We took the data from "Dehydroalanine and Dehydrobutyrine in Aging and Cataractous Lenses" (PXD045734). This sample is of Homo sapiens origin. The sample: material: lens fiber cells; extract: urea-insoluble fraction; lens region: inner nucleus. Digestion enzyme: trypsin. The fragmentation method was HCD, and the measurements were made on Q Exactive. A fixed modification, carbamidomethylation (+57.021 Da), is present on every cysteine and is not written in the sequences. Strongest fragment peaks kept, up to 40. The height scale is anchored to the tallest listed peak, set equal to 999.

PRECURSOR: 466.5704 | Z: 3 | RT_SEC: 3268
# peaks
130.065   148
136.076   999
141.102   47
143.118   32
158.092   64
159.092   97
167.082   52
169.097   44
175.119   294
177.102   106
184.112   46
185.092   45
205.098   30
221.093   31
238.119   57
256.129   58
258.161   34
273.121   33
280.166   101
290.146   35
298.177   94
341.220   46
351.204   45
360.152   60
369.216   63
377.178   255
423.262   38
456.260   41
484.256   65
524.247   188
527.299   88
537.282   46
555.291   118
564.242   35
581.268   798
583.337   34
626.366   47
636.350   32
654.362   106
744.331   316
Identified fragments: y1 175.12 | y2 290.15 | y3 377.18 | y4 524.25 | y5 581.27 | y6 744.33 | b2 169.10 | b3 256.13 | b4 369.22 | b5 555.29 | b6 654.36 | y1-NH3 158.09 | y2-NH3 273.12 | y3-NH3 360.15 | y5-NH3 564.24 | b3-H2O 238.12 | b4-H2O 351.20 | b5-H2O 537.28 | b6-H2O 636.35 | a2 141.10 | a4 341.22 | a5 527.30 | a6 626.37 | int. PS-H2O 167.08 | int. GF-CO 177.10 | int. PS 185.09 | int. GF 205.10 | int. YG 221.09 | int. PSL-H2O 280.17 | int. PSL 298.18 | int. PSLW 484.26 | imm Y 136.08 | imm W 159.09
Possible sequences:
- APSLWVYGFSDR: 0.99
Mods: none
Formula: C66H92N16O18
Monoisotopic mass: 1396.6776 Da
Bonds covered: 10 of 11
Protein match: Beta-crystallin B1 (CRYBB1, P53674)
Position in protein: 171-182
Residues whose order the peaks leave open: A1-P2